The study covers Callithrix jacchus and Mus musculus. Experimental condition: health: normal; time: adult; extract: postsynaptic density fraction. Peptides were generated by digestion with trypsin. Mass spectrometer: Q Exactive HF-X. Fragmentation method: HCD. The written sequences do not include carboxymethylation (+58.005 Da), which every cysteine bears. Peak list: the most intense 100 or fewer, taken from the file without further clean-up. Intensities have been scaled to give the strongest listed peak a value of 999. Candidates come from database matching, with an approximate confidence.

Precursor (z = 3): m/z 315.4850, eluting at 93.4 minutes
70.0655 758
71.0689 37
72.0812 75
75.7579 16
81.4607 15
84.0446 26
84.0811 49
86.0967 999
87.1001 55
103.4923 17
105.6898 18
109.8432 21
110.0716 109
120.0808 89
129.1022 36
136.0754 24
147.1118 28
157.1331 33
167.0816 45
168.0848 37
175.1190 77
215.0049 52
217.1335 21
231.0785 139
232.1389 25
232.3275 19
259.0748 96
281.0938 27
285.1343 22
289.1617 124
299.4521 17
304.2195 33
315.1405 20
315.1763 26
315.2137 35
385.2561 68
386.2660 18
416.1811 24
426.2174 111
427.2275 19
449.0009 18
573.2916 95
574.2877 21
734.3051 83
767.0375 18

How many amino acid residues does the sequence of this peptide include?
The peptide has 8 residues.

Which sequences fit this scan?
LPCFHGGR (almost certain, 99%)

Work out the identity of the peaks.
70.0655 immonium P; 71.0689 immonium P 13C; 86.0967 immonium L/I; 87.1001 immonium L/I 13C; 110.0716 immonium H; 120.0808 immonium F; 175.1190 y1; 231.0785 internal-PC-CO; 232.1389 y2; 259.0748 internal-PC; 285.1343 internal-FH; 289.1617 y3; 416.1811 y7++; 426.2174 y4; 573.2916 y5; 734.3051 y6